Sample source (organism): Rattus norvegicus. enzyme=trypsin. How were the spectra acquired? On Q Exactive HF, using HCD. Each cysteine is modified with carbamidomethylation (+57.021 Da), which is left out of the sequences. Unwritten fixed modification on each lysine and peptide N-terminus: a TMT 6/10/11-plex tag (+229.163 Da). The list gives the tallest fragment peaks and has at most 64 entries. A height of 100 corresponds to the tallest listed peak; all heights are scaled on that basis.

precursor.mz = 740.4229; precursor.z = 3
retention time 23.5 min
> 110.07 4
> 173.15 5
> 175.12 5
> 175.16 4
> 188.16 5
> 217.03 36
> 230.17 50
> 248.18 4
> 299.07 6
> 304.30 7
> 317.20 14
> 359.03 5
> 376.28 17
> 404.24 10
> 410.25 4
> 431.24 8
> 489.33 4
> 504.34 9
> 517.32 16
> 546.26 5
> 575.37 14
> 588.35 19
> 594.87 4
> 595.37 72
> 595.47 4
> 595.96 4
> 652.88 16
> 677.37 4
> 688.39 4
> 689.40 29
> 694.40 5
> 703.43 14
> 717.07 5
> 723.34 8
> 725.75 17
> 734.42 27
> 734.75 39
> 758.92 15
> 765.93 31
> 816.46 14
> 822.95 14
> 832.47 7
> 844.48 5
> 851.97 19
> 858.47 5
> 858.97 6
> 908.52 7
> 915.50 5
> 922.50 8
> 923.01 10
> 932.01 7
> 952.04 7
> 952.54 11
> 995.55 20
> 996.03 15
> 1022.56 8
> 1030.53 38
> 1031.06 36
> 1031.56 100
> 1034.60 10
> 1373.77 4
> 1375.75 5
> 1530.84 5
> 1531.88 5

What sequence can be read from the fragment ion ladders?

A precursor at m/z 740.4229 with charge 3+ means a neutral mass of 2218.247 Da.

In the y series, reading runs from the C-terminus and begins at water plus a proton (19.018):
y1 376.28: +357.26 = K(+229.16)
y2 504.34: +128.06 = Q
y3 575.37: +71.03 = A
y4 703.43: +128.06 = Q
y5 832.47: +129.04 = E
y? 1530.84: +698.37 = an unassigned stretch
Subtract the last y ion from the whole peptide (MH+): 688.41 = an unassigned stretch

We read the b series from the N-terminus, starting from a proton (1.007):
b1 317.20: +316.19 = S with the terminal +229.16
b2 404.24: +87.04 = S
b3 517.32: +113.08 = L/I
b4 588.35: +71.03 = A
b5 689.40: +101.05 = T
b7 915.50: +226.10 = a gap that could be E + P
b8 1030.53: +115.03 = D

Between the cleavages of b 1030.53 and y 832.47, by the precursor mass: 357.26 = K(+229.16)

Reading, N- to C-terminus: SSLAT[226.10 Da]DKEQAQK (unresolved stretches are given as masses). Each L may be isoleucine.

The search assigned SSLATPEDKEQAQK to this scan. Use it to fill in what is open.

226.10 = PE (calculated 226.095)
Calculated mass 2218.241 Da; observed 2218.247 Da.

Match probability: 99%
Fragment annotation: 230.17 -> whole tag; 317.20 -> b1; 376.28 -> y1; 404.24 -> b2; 489.33 -> a3; 504.34 -> y2; 517.32 -> b3; 575.37 -> y3; 588.35 -> b4; 595.37 -> y6 2+; 652.88 -> y7 2+; 689.40 -> b5; 694.40 -> b9 2+; 703.43 -> y4; 734.42 -> parent-H2O 3+; 734.75 -> parent-NH3 3+; 758.92 -> b10 2+; 765.93 -> y9 2+; 816.46 -> y10 2+; 822.95 -> b11 2+; 832.47 -> y5; 851.97 -> y11 2+; 858.47 -> b12 2+; 858.97 -> b12 2+ isotope; 908.52 -> y12 2+; 915.50 -> b7; 922.50 -> b13 2+; 923.01 -> b13 2+ isotope; 952.04 -> y13 2+; 952.54 -> y13 2+ isotope; 1030.53 -> b8; 1530.84 -> y9